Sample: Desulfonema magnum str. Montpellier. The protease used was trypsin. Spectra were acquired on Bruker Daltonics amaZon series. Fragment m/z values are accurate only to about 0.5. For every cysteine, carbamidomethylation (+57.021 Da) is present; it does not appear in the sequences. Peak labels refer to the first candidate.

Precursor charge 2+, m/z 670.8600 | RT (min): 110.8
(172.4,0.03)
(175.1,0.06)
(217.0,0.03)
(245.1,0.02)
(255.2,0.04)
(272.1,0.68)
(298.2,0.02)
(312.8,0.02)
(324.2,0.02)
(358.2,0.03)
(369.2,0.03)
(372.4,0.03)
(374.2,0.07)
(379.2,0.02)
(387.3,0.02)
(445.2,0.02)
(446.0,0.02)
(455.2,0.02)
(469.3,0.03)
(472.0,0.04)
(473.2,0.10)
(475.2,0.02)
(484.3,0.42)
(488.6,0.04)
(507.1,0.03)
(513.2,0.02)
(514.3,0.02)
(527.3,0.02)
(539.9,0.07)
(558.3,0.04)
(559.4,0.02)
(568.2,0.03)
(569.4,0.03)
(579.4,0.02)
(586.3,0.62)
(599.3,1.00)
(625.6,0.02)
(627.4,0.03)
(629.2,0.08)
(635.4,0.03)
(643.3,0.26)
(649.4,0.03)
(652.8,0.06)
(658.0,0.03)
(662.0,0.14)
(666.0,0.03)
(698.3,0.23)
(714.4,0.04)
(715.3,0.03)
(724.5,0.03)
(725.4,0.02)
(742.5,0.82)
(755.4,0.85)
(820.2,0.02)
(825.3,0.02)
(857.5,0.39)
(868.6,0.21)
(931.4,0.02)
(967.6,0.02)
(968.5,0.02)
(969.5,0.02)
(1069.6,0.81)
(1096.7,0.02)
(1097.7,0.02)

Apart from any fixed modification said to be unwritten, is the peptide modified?
The answer is no.

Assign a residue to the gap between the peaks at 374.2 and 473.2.
The two peaks differ by 99.0; this matches valine (V), residue mass 99.1.

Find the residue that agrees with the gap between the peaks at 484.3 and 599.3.
The two peaks differ by 115.0; this matches aspartate (D), residue mass 115.0.

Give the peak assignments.
175.1: y1
272.1: y2
484.3: y4
599.3: y5
698.3: y6
755.4: y7
868.6: y8
967.6: y9
245.1: b2
374.2: b3
473.2: b4
586.3: b5
643.3: b6
742.5: b7
857.5: b8
1069.6: b10
255.2: y2-NH3
455.2: b4-H2O
724.5: b7-H2O
217.0: a2
445.2: a4
558.3: a5
714.4: a7
662.0: precursor-H2O^2

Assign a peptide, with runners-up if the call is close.
MIEVLGVDPDPR
Chance of being right: 99%

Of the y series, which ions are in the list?
y1, y2, y4, y5, y6, y7, y8 and y9.

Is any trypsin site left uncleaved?
There are none.

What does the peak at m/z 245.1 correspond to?
That's b2 at m/z 245.1, in other words the first 2 residues (MI), charge 1+.